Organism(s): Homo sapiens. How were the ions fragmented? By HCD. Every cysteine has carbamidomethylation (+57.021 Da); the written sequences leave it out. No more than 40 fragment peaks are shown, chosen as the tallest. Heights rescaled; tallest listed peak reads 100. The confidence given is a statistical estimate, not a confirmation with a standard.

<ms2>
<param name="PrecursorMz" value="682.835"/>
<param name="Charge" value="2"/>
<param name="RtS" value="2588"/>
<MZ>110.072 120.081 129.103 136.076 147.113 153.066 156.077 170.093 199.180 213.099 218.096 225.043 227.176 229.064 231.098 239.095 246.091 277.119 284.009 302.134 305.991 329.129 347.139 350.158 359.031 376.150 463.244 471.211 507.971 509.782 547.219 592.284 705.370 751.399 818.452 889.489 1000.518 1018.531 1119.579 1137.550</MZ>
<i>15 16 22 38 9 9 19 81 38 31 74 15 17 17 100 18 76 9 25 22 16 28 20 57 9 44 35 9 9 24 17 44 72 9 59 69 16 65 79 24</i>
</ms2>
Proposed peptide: NMTEALLELHGH
Certainty: high
Mods: none
Molecular formula: C58H93N17O19S
Matched intensity: 72%
Backbone bonds with an ion: 10 of 11
Interpreted peaks: y1+ +H (156.077), y2+ +G (213.099), y3+ +H (350.158), y4+ +L (463.244), y5+ +E (592.284), y6+ +L (705.370), y7+ +L (818.452), y8+ +A (889.489), y9+ +E (1018.531), y10+ +T (1119.579), b2+ +NM (246.091), b3+ +T (347.139), b5+ +EA (547.219), y9-H2O+ (1000.518), b2-NH3+ (229.064), b3-H2O+ (329.129), a2+ (218.096), internal-LL-CO (199.180), internal-LL (227.176), internal-TE (231.098), internal-TEA (302.134), immonium H (110.072)